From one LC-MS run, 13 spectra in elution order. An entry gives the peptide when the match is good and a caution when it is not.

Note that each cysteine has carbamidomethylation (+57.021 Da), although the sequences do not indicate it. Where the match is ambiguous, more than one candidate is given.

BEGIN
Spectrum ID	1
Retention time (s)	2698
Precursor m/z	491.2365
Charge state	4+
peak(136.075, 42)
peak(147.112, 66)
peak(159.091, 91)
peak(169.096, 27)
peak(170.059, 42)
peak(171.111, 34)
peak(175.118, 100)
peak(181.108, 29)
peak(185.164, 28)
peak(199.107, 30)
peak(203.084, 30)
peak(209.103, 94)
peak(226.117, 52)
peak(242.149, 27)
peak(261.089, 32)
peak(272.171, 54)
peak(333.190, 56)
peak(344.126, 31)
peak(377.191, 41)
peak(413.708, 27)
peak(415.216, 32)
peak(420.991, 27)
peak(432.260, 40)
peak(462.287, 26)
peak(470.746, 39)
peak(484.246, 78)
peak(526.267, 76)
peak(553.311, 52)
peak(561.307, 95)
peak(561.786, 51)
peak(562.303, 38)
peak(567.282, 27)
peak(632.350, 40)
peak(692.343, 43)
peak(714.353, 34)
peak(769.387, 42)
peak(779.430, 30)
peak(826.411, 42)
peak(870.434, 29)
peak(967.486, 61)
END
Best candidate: KPEKPMDPQAM(+15.99)MEVWK selected as M+1 (secure)
Calculated mass: 1959.9257 Da
Source protein: DUF1579 domain-containing protein (NITMOv2_0449, A0A0K2G7H0)
Protein positions: 26-41
Assignments: 147.11 [y1], 333.19 [y2], 432.26 [y3], 561.31 [y4], 692.34 [y5], 242.15 [b4++], 826.41 [b7], 413.71 [b7++], 526.27 [b9++], 561.79 [b10++], 169.10 [b3-H2O++], 344.13 [internal PMD], 159.09 [immonium W]

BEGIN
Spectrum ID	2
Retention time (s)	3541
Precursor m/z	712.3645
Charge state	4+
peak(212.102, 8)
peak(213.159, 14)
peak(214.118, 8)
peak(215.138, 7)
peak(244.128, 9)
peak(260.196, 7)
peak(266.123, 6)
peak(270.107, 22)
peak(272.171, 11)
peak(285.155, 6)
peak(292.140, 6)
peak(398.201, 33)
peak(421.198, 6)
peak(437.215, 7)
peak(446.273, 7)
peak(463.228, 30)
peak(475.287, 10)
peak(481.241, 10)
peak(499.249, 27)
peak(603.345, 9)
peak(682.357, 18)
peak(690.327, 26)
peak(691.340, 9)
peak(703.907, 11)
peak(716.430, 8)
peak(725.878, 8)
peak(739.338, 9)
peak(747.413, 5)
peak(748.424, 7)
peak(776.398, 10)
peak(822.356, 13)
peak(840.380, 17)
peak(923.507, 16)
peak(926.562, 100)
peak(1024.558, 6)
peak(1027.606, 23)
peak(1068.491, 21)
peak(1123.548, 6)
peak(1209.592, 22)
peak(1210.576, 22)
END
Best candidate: HQLTSGDTVEILTSPNQTPHKDWLK selected as M+1 (probable)
Calculated mass: 2844.4406 Da
Source protein: GTP pyrophosphokinase (relA, A0A0K2GGB9)
Protein positions: 439-463
Assignments: 260.20 [y2], 446.27 [y3], 923.51 [y7], 1024.56 [y8], 682.36 [y11++], 725.88 [y12++], 776.40 [y13++], 266.12 [b2], 739.34 [b7], 840.38 [b8], 1068.49 [b10], 463.23 [b4-NH3]

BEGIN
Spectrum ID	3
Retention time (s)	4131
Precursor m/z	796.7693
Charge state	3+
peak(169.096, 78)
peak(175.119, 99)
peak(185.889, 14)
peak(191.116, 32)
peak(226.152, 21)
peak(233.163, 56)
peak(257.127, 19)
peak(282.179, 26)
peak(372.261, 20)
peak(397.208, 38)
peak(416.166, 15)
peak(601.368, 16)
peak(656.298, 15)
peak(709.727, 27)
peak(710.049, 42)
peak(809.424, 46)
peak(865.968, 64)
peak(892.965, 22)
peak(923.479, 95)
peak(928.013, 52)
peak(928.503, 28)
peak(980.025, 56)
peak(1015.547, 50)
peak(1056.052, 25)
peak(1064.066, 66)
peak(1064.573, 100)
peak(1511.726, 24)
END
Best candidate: IFPAIDISQSGTRKEELLVDR selected as M+1 (probable)
Calculated mass: 2386.2856 Da
Source protein: Transcription termination factor Rho (rho, A0A0K2G8R5)
Protein positions: 359-379
Assignments: 175.12 [y1], 809.42 [y14++], 865.97 [y15++], 923.48 [y16++], 980.03 [y17++], 1015.55 [y18++], 1064.07 [y19++], 233.16 [a2], 169.10 [internal PA], 282.18 [internal PAI], 397.21 [internal PAID], 1064.57 [y19++ 13C]

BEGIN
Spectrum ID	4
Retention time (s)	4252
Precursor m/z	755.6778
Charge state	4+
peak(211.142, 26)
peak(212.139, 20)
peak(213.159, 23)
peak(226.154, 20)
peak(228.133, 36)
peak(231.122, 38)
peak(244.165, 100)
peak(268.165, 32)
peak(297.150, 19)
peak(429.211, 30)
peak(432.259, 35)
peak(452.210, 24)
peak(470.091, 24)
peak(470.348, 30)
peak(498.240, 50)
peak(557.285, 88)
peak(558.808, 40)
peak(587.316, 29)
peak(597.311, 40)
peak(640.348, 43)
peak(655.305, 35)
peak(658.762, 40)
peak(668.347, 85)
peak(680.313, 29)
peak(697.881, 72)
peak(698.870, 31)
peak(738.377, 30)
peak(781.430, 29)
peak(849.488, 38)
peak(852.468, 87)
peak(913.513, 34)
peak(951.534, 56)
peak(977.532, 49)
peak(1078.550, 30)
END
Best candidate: KHVLVEKPVAVQPAEAQELVALAVAHDR selected as M+2 (probable)
Calculated mass: 3016.6822 Da
Source protein: Putative Oxidoreductase, Gfo/Idh/MocA family (NITMOv2_3534, A0A0K2GG66)
Protein positions: 87-114
Assignments: 498.24 [y4], 597.31 [y5], 668.35 [y6], 781.43 [y7], 852.47 [y8], 951.53 [y9], 977.53 [b18++], 268.17 [internal PVA]

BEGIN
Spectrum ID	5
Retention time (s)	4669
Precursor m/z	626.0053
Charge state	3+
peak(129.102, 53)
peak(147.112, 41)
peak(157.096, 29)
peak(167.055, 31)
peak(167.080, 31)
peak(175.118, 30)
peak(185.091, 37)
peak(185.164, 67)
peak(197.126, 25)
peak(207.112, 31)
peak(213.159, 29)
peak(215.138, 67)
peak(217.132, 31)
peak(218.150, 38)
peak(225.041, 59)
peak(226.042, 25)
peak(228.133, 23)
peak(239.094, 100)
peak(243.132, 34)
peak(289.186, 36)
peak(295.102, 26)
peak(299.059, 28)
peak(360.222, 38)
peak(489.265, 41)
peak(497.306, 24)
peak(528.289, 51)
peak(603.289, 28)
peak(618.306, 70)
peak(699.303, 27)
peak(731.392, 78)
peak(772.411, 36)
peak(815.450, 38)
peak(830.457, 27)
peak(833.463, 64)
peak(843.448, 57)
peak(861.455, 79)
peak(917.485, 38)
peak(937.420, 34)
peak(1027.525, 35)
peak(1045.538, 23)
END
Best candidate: ELFRPFAPSVLEEAAAK selected as M+1 (secure)
Calculated mass: 1873.9938 Da
Source protein: Carbamoyltransferase (NITMOv2_3683, A0A0K2GGI8)
Protein positions: 448-464
Assignments: 147.11 [y1], 218.15 [y2], 289.19 [y3], 360.22 [y4], 489.27 [y5], 618.31 [y6], 731.39 [y7], 830.46 [y8], 917.49 [y9], 243.13 [b2], 861.46 [b7], 1045.54 [b9], 129.10 [y1-H2O], 528.29 [b4-H2O], 772.41 [b6-H2O], 843.45 [b7-H2O], 1027.53 [b9-H2O], 215.14 [a2], 833.46 [a7], 157.10 [internal PS-CO], 167.08 [internal PS-H2O], 185.09 [internal PS], 185.16 [internal VL-CO], 213.16 [internal VL]

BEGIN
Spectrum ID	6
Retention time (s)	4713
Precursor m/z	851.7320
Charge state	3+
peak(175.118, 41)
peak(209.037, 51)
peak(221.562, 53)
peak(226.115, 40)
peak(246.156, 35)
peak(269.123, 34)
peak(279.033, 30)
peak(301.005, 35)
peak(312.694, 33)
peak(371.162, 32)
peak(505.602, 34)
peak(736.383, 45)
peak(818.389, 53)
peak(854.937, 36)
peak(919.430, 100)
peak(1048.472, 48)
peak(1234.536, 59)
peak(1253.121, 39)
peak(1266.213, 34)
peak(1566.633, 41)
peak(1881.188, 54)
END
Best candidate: YKGLGEM(+15.99)NPAQLWETTMNPEAR selected as M+1 (probable)
Calculated mass: 2551.1835 Da
Source protein: DNA gyrase subunit B (gyrB, A0A0K2G792)
Protein positions: 757-778
Assignments: 175.12 [y1], 246.16 [y2], 818.39 [y7], 919.43 [y8], 1048.47 [y9], 1234.54 [y10]

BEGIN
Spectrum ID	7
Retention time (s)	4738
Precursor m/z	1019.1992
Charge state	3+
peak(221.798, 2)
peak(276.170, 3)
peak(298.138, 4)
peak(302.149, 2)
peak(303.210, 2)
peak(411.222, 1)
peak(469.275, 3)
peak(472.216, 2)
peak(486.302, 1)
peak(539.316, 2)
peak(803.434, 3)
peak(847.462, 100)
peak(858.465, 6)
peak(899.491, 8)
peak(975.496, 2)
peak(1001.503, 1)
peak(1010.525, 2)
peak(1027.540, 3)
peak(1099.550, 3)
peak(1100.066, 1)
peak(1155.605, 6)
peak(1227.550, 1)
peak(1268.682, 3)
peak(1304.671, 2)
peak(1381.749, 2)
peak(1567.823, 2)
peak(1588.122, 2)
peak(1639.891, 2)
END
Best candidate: ATFKPEALPCTLSAGELIQQPIEAADRK selected as M+1 (probable)
Calculated mass: 3053.5856 Da
Source protein: Diaminopimelate epimerase (dapF, A0A0K2G7Y1)
Protein positions: 126-153
Assignments: 303.21 [y2], 899.49 [y8], 1027.54 [y9], 1155.61 [y10], 1268.68 [y11], 1381.75 [y12], 1567.82 [y14], 858.47 [b8], 1010.53 [y9-NH3], 302.15 [b3-H2O]

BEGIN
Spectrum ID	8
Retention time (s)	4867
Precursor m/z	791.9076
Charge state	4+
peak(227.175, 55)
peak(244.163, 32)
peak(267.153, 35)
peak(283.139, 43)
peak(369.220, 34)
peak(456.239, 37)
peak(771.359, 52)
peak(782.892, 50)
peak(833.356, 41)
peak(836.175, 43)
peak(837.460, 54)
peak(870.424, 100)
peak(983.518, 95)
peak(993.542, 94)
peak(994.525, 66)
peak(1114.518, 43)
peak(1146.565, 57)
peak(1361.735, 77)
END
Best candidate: VREDEAAVLYLCAPNTPTGISIPVHDVAR selected as M+1 (probable)
Calculated mass: 3162.6132 Da
Source protein: Aminotransferase (NITMOv2_1610, A0A0K2GAZ4)
Protein positions: 153-181
Assignments: 993.54 [y9], 1361.74 [y13], 837.46 [y16++], 771.36 [b7], 870.42 [b8], 983.52 [b9], 1146.57 [b10], 283.14 [internal APN]

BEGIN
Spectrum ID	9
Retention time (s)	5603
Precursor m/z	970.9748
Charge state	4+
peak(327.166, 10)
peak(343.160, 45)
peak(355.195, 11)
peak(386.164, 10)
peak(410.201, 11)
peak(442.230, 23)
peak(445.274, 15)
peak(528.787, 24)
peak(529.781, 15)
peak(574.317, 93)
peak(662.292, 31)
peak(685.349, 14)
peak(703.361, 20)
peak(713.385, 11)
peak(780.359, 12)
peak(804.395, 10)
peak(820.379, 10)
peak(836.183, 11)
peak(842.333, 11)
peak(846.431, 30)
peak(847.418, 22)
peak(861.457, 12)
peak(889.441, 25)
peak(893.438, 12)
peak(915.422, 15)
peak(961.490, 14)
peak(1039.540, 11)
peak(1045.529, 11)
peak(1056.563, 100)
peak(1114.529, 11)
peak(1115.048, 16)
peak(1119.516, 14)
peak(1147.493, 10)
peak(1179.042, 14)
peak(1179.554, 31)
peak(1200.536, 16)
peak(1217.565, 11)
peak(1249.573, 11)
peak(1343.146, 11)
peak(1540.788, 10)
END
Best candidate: DTSEAETGHAFGHLDFLKEVGDPVTGIPIGNTEANLK selected as M+1 (uncertain)
Assignments: 445.27 [y4], 574.32 [y5], 846.43 [y8], 1056.56 [y10], 528.79 [y10++], 1179.04 [b22++], 1039.54 [y10-NH3], 355.20 [internal PVTG]

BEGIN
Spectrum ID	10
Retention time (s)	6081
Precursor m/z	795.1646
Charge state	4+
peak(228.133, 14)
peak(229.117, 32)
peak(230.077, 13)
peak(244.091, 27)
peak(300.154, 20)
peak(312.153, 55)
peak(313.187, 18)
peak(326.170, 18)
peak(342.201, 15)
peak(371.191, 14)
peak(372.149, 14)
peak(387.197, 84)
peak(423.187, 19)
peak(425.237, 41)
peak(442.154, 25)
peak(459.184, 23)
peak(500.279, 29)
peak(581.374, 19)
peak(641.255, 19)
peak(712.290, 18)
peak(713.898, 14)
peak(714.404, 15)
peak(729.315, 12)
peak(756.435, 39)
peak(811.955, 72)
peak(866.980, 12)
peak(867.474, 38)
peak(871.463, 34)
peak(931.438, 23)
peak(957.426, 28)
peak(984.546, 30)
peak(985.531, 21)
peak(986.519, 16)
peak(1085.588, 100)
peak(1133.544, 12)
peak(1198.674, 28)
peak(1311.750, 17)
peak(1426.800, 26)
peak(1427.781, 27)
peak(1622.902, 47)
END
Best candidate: SADNAQAALDILNEQPVDLITLDQKLPDR selected as M+1 (probable)
Calculated mass: 3175.6361 Da
Source protein: Putative Response regulator with HD domain (NITMOv2_1447, A0A0K2GAG8)
Protein positions: 38-66
Assignments: 387.20 [y3], 500.28 [y4], 756.44 [y6], 871.46 [y7], 984.55 [y8], 1085.59 [y9], 1198.67 [y10], 1311.75 [y11], 1426.80 [y12], 713.90 [y12++], 1622.90 [y14], 811.96 [y14++], 459.18 [b5], 729.32 [b8], 957.43 [b10], 866.98 [y15-H2O++], 867.47 [y15-NH3++], 442.15 [b5-NH3], 641.26 [b7-NH3], 712.29 [b8-NH3], 228.13 [internal LN], 229.12 [internal LD], 230.08 [internal DN], 244.09 [internal NE], 300.15 [internal ALD], 312.15 [internal PVD], 326.17 [internal LPD], 342.20 [internal LDI], 371.19 [internal AALD], 372.15 [internal NEQ], 425.24 [internal PVDL], 714.40 [y12++ 13C]

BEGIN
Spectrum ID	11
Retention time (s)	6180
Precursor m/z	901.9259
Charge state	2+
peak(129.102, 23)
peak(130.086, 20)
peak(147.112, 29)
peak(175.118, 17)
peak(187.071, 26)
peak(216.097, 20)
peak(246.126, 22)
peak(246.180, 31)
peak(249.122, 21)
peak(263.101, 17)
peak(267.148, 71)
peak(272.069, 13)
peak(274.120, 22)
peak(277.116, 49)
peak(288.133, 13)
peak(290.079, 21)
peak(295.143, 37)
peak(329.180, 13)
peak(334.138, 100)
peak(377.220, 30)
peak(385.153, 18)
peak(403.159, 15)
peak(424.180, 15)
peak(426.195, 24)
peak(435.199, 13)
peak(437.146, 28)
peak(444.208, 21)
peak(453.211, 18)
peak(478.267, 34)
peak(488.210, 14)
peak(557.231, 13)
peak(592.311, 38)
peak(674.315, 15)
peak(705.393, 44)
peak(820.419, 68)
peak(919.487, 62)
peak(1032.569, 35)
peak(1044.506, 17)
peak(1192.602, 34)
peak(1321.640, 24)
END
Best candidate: ADFFECLVDLNTMVK selected as M+1 (secure)
Calculated mass: 1800.8426 Da
Source protein: Pup deamidase/depupylase (dop, A0A0K2GGI6)
Protein positions: 209-223
Assignments: 147.11 [y1], 246.18 [y2], 377.22 [y3], 478.27 [y4], 592.31 [y5], 705.39 [y6], 820.42 [y7], 919.49 [y8], 1032.57 [y9], 1192.60 [y10], 1321.64 [y11], 187.07 [b2], 334.14 [b3], 129.10 [y1-H2O], 130.09 [y1-NH3], 216.10 [internal NT], 246.13 [internal CL-CO], 249.12 [internal FE-CO], 263.10 [internal DF], 267.15 [internal FF-CO], 272.07 [internal EC-H2O], 274.12 [internal CL], 277.12 [internal FE], 290.08 [internal EC], 295.14 [internal FF], 329.18 [internal LNT], 385.15 [internal ECL-H2O], 403.16 [internal ECL], 437.15 [internal FEC], 444.21 [internal DLNT]

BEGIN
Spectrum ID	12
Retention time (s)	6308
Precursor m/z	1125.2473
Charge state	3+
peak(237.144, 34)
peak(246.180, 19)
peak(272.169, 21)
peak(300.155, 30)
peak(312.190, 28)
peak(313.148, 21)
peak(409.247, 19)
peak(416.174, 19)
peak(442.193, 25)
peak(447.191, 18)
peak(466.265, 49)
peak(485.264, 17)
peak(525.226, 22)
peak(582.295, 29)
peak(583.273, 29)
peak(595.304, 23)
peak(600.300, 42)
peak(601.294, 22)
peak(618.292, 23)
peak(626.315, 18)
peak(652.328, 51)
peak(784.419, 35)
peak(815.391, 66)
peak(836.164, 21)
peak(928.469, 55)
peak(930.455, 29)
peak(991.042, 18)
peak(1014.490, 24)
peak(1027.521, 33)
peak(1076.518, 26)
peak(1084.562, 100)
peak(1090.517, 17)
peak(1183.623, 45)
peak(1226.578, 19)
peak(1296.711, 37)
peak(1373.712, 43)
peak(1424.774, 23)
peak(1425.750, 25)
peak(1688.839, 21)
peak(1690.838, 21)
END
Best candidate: SNVDLAIAYPITPQSETM(+15.99)QLVGVLYGEGYVK selected as M+2 (probable)
Calculated mass: 3370.7007 Da
Source protein: Pyruvate:ferredoxin oxidoreductase alpha subunit (forA, A0A0K2G835)
Protein positions: 68-98
Assignments: 246.18 [y2], 409.25 [y3], 466.27 [y4], 595.30 [y5], 652.33 [y6], 815.39 [y7], 928.47 [y8], 1084.56 [y10], 1183.62 [y11], 1296.71 [y12], 1424.77 [y13], 416.17 [b4], 600.30 [b6], 784.42 [b8], 582.30 [b6-H2O], 583.27 [b6-NH3], 930.46 [b9-NH3], 1027.52 [b10-NH3], 300.16 [internal DLA], 312.19 [internal PIT], 313.15 [internal PQS], 442.19 [internal PQSE]

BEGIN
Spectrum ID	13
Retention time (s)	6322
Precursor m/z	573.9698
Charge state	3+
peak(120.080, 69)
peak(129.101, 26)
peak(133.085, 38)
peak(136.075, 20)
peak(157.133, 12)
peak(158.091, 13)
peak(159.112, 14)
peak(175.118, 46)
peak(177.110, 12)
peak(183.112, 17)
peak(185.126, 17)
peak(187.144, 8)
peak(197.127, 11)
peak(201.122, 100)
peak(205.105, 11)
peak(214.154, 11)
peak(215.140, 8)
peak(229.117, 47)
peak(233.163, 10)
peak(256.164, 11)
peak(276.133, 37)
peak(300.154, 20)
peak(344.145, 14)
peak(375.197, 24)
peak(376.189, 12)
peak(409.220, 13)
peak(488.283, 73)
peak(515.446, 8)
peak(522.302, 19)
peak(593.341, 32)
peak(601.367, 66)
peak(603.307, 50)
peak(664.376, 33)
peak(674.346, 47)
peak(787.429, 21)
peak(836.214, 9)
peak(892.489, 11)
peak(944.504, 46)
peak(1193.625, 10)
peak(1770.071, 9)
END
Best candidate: DLFQISVELADLAER selected as M+1 (secure)
Calculated mass: 1717.8887 Da
Source protein: Dihydrolipoamide acetyltransferase component of pyruvate dehydrogenase complex (aceF, A0A0K2GHK3)
Protein positions: 329-343
Assignments: 175.12 [y1], 375.20 [y3], 488.28 [y4], 603.31 [y5], 674.35 [y6], 787.43 [y7], 229.12 [b2], 376.19 [b3], 158.09 [y1-NH3], 201.12 [a2], 157.13 [internal LA-CO], 185.13 [internal LA], 276.13 [internal FQ], 300.15 [internal LAD], 120.08 [immonium F]

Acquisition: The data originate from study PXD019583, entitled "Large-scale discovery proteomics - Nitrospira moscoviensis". The sample was sourced from Nitrospira moscoviensis. Sample conditions: run type: fraction series; strain: M-1; genome: NZ_CP011801.1; material: cells; medium: NOB mineral salts medium with nitrite; setting: membrane bioreactor, steady state; extract: soluble protein fraction, high pH reversed-phase fractionated; fraction: high pH fraction 6. The protein sample was treated with trypsin for digestion. The spectra were recorded on Q Exactive.